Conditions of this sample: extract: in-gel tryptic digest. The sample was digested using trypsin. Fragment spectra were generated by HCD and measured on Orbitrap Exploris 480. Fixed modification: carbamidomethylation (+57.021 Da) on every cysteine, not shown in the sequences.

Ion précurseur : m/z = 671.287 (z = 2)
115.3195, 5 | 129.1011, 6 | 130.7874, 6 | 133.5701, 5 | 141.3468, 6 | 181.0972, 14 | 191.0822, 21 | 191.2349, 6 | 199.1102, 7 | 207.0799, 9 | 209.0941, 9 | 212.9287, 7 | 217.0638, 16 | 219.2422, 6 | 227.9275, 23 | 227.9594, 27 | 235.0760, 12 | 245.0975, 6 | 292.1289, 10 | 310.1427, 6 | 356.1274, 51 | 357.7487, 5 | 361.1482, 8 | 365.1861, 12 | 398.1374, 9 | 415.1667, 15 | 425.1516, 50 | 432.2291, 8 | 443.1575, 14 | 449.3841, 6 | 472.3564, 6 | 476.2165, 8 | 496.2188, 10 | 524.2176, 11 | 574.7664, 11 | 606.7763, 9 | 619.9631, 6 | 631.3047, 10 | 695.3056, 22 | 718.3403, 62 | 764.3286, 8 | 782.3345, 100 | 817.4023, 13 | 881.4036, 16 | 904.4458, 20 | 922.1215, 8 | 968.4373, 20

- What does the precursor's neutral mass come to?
  Result 1340.559 Da; calc: (m/z − 1.00728) × 2.

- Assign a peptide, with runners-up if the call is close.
  EPM[Oxidation]SVSSDQM[Oxidation]AK
Certainty: 0.99
Close rivals: n/a

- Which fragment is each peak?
  y7 at 782.3345, y7-CH4SO at 718.3403, b3-H2O at 356.1274, y6 at 695.3056, y9 at 968.4373, y8 at 881.4036, b4-H2O at 443.1575, y8-CH4SO at 817.4023, y3 at 365.1861, y6-CH4SO at 631.3047, b2-H2O at 209.0941, y4-NH3 at 476.2165, y7-H2O at 764.3286, a2 at 199.1102, y1-H2O at 129.1011, b3-CH4SO at 310.1427